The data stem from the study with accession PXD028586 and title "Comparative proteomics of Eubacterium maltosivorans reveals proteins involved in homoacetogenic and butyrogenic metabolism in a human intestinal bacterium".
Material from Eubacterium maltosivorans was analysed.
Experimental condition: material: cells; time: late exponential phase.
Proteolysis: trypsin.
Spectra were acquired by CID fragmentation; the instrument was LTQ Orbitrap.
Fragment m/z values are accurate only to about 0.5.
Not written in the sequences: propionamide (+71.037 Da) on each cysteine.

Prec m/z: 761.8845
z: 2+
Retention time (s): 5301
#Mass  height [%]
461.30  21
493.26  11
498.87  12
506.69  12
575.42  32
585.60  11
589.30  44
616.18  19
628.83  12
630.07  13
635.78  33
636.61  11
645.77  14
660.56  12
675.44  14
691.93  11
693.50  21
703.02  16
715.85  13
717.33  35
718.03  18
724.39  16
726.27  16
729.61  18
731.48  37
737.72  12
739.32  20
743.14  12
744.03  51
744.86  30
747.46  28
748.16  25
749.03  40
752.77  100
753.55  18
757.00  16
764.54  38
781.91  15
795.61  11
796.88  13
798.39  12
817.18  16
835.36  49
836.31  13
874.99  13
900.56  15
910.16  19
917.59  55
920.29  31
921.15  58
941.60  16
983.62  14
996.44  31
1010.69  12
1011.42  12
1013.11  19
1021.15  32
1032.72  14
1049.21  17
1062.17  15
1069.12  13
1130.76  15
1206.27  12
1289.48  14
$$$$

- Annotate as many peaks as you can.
  461.30: y4 | 575.42: y5 | 589.30: b5-NH3 | 752.77: parent-H2O^2 | 835.36: b7 | 836.31: b7 isotope | 900.56: y8-NH3 | 917.59: y8 | 1130.76: y10

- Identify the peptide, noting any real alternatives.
  MNFNVQTLNNISK (high)

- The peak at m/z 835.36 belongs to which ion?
  m/z 835.36 is assigned as b7, that is, the first 7 residues (MNFNVQT), charge 1+.

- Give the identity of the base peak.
  m/z 752.77 is assigned as parent-H2O^2, that is, the whole peptide after loss of water.